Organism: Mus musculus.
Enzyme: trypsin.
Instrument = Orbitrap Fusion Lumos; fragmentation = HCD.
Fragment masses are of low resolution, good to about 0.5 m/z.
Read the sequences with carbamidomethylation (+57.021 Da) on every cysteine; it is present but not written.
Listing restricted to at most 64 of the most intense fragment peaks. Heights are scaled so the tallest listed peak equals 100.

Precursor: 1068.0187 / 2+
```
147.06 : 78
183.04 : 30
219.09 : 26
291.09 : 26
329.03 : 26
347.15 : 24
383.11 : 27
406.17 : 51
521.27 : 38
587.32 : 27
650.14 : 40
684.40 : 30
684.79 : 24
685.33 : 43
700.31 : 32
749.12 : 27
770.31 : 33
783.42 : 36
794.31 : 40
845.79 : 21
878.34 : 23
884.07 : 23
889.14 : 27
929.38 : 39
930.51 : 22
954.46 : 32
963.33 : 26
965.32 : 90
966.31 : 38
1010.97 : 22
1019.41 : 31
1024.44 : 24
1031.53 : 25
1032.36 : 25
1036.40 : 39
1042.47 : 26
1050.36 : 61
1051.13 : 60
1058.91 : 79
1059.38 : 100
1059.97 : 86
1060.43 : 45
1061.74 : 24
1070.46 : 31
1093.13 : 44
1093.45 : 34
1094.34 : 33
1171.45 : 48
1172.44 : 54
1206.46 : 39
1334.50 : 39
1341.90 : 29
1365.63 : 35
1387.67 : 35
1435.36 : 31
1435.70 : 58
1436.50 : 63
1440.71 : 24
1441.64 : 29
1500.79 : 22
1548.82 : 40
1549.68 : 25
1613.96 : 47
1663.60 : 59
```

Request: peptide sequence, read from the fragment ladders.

The neutral mass calculated from the precursor m/z 1068.0187 and charge 2+ is 2134.023 Da.

From a start of water plus a proton (19.018), the y ions read from the C-terminal end:
y ion 406.17: +387.15 = unidentified residues
y ion 521.27: +115.10 = D
y ion 650.14: +128.87 = E
y ion 749.12: +98.98 = V
y ion 878.34: +129.22 = E
y ion 965.32: +86.98 = S
y ion 1093.13: +127.81 = K/Q
y ion 1206.46: +113.33 = L/I
y ion 1334.50: +128.04 = K/Q
y ion 1435.70: +101.20 = T
y ion 1548.82: +113.12 = L/I
y ion 1663.60: +114.78 = D
Difference between MH+ and the last y ion: 471.43 = unidentified residues

For the b series, read from the N-terminus and start from a proton (1.007):
b ion 587.32: +586.31 = unidentified residues
b ion 700.31: +112.99 = L/I
b ion 929.38: +229.07 = a mass that would fit D + N, or K/Q + T
b ion 1042.47: +113.09 = L/I

Putting the steps together: [471.43 Da]DLT(K/Q)L(K/Q)SEVED[387.15 Da]. This is not a full sequence. Each L may be isoleucine.

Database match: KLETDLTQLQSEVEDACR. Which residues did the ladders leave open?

Gap 471.43 -> KLET (471.269)
Gap 387.15 -> AC[Carbamidomethyl]R (387.169)
Whole peptide: calculated 2134.021 Da, measured 2134.023.

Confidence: almost certain
Identified fragments: 406.17 is y3, 521.27 is y4, 587.32 is b5, 650.14 is y5, 700.31 is b6, 749.12 is y6, 783.42 is b7-H2O, 878.34 is y7, 929.38 is b8, 930.51 is b8 M+1, 965.32 is y8, 966.31 is y8 M+1, 1024.44 is b9-H2O, 1042.47 is b9, 1058.91 is parent-H2O²⁺, 1093.13 is y9, 1206.46 is y10, 1334.50 is y11, 1435.70 is y12, 1436.50 is y12 M+1, 1548.82 is y13, 1549.68 is y13 M+1, 1663.60 is y14